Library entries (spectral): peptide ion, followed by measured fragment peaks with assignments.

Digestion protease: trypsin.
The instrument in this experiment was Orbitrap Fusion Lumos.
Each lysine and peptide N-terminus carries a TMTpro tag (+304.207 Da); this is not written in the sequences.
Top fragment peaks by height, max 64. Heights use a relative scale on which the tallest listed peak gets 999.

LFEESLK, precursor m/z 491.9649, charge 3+
peak(120.080, 122)(imm. F)  peak(173.128, 74)
peak(226.818, 278)  peak(230.170, 59)
peak(241.081, 49)  peak(266.150, 20)
peak(277.118, 45)(FE internal)  peak(285.089, 22)
peak(294.151, 20)  peak(303.435, 22)
peak(305.213, 109)(whole tag)  peak(328.112, 26)
peak(338.195, 22)  peak(347.707, 25)
peak(379.119, 22)  peak(390.304, 75)(a1)
peak(415.113, 24)  peak(417.295, 34)
peak(418.298, 562)(b1)  peak(450.318, 40)
peak(451.319, 999)(y1)  peak(503.213, 20)
peak(522.800, 20)  peak(537.370, 42)(a2)
peak(548.371, 46)  peak(564.405, 175)(y2)
peak(565.365, 430)(b2)  peak(566.321, 44)
peak(651.435, 131)(y3)  peak(666.412, 61)(a3)
peak(693.405, 28)  peak(694.408, 421)(b3)
peak(706.368, 53)  peak(718.454, 42)
peak(723.379, 25)  peak(745.311, 37)
peak(780.483, 31)(y4)  peak(795.453, 58)(a4)
peak(823.448, 192)(b4)  peak(882.488, 27)(a5)
peak(892.469, 141)(b5-H2O)  peak(910.486, 77)(b5)
peak(1100.910, 25)  peak(1156.029, 38)
peak(1321.994, 23)  peak(1364.727, 25)
Conf.: near certain, 99%

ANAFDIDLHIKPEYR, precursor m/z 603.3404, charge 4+
peak(110.071, 80)(imm. H)  peak(120.080, 177)(imm. F)
peak(201.123, 28)  peak(223.154, 29)
peak(226.828, 38)  peak(230.169, 45)
peak(251.150, 48)  peak(256.165, 38)
peak(263.102, 42)  peak(305.214, 94)(whole tag)
peak(338.182, 143)(y2)  peak(353.208, 193)
peak(366.176, 25)(DLH internal)  peak(376.251, 81)(b1)
peak(379.721, 26)  peak(388.226, 41)
peak(388.287, 106)  peak(388.727, 792)
peak(416.244, 52)(y7^3)  peak(423.743, 57)
peak(424.245, 999)  peak(451.319, 212)
peak(459.764, 659)  peak(490.294, 272)(b2)
peak(498.793, 143)(y5^2)  peak(516.305, 181)
peak(520.304, 54)  peak(551.825, 53)
peak(555.334, 153)(y6^2)  peak(561.330, 325)(b3)
peak(564.276, 175)(y4)  peak(565.362, 368)
peak(619.374, 37)  peak(623.864, 171)(y7^2)
peak(634.372, 101)  peak(636.399, 370)
peak(680.406, 121)(y8^2)  peak(690.409, 43)
peak(705.409, 280)  peak(707.436, 317)
peak(708.386, 35)  peak(737.918, 116)(y9^2)
peak(776.446, 282)  peak(777.460, 31)
peak(778.472, 173)  peak(794.462, 58)(y10^2)
peak(823.425, 222)(b5)  peak(841.460, 23)
peak(847.483, 220)  peak(851.974, 75)(y11^2)
peak(891.557, 22)  peak(917.522, 33)
peak(918.520, 484)  peak(954.541, 32)
peak(996.578, 39)(y5)  peak(1031.606, 28)
peak(1051.530, 119)(b7)  peak(1091.602, 29)
peak(1092.601, 33)  peak(1109.662, 26)(y6)
peak(1164.620, 50)(b8)  peak(1319.719, 22)
peak(1320.718, 23)  peak(1548.819, 24)
Conf.: near certain, 99%

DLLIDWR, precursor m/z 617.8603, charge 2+
peak(120.081, 112)  peak(175.119, 83)(y1)
peak(201.123, 18)  peak(216.098, 38)
peak(226.118, 79)  peak(226.818, 199)
peak(226.834, 28)  peak(230.170, 50)
peak(254.149, 31)  peak(268.165, 19)
peak(282.145, 41)  peak(299.149, 19)
peak(305.214, 38)(whole tag)  peak(327.145, 42)
peak(340.161, 56)  peak(344.173, 65)(y2-NH3)
peak(361.198, 999)(y2)  peak(365.181, 56)
peak(381.701, 33)  peak(383.193, 39)
peak(420.243, 110)(b1)  peak(423.200, 65)
peak(438.243, 77)  peak(441.209, 37)
peak(451.320, 492)  peak(487.777, 26)
peak(505.331, 16)(a2)  peak(521.354, 15)
peak(522.357, 138)  peak(533.325, 84)(b2)
peak(535.268, 39)  peak(554.291, 13)
peak(564.404, 152)  peak(593.395, 56)
peak(635.441, 109)  peak(646.409, 84)(b3)
peak(648.354, 62)  peak(660.397, 13)
peak(694.440, 50)  peak(745.392, 17)
peak(747.470, 14)  peak(759.498, 25)(b4)
peak(761.395, 30)  peak(762.395, 338)
peak(765.478, 31)  peak(782.510, 66)
peak(815.476, 150)(y6)  peak(847.485, 24)
peak(874.521, 251)(b5)  peak(875.475, 164)
peak(878.561, 14)  peak(896.608, 14)
peak(919.428, 15)  peak(920.419, 24)
peak(939.437, 17)  peak(974.547, 81)
peak(1005.547, 28)  peak(1056.555, 13)
peak(1062.581, 21)  peak(1073.574, 70)
peak(1075.571, 62)  peak(1077.586, 81)
peak(1079.594, 214)  peak(1108.593, 15)
Conf.: near certain, 99%

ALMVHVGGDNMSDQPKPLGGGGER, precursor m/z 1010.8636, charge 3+
peak(110.071, 116)(imm. H)  peak(175.118, 168)(y1)
peak(226.817, 723)  peak(226.833, 145)
peak(232.177, 72)  peak(305.214, 104)(whole tag)
peak(348.257, 106)(a1)  peak(376.253, 327)(b1)
peak(418.202, 96)(y4)  peak(428.754, 323)(b5^2)
peak(475.225, 97)(y5)  peak(489.337, 452)(b2)
peak(532.245, 310)(y6)  peak(592.826, 88)(b9^2)
peak(620.375, 564)(b3)  peak(636.373, 443)(y10^2)
peak(649.845, 148)(b10^2)  peak(691.391, 104)(y11-H2O^2)
peak(691.890, 428)(y11-NH3^2)  peak(700.402, 601)(y11^2)
peak(715.361, 101)(b11^2)  peak(719.444, 999)(b4)
peak(742.382, 846)(y8)  peak(745.361, 83)
peak(816.395, 193)(b13^2)  peak(825.402, 74)
peak(828.505, 82)(a5)  peak(856.500, 558)(b5)
peak(880.422, 137)(b14^2)  peak(914.344, 77)
peak(923.976, 186)(y15^2)  peak(955.572, 312)(b6)
peak(1005.191, 305)(precursor-NH3^3)  peak(1038.501, 242)(y18^2)
peak(1088.039, 210)(y19^2)  peak(1088.539, 318)(y19^2 M+1)
peak(1145.098, 118)(b16^2)  peak(1145.600, 204)(b16^2 M+1)
peak(1148.557, 77)  peak(1155.997, 73)
peak(1156.569, 172)(y20^2)  peak(1184.636, 108)(b9)
peak(1206.103, 148)(y21^2)  peak(1240.657, 90)
peak(1244.673, 87)  peak(1271.745, 381)(y10)
peak(1272.130, 132)  peak(1328.158, 122)(y23^2)
peak(1363.692, 78)  peak(1382.774, 151)(y11-NH3)
peak(1399.794, 301)(y11)  peak(1429.713, 205)(b11)
peak(1435.234, 358)  peak(1435.722, 687)
peak(1438.227, 411)  peak(1438.732, 975)
peak(1601.851, 75)(y13)  peak(1631.785, 420)(b13)
peak(1633.794, 79)  peak(1847.932, 71)
peak(2076.007, 108)(y18)  peak(2880.924, 71)
peak(2981.107, 159)  peak(2981.869, 110)
Conf.: near certain, 99%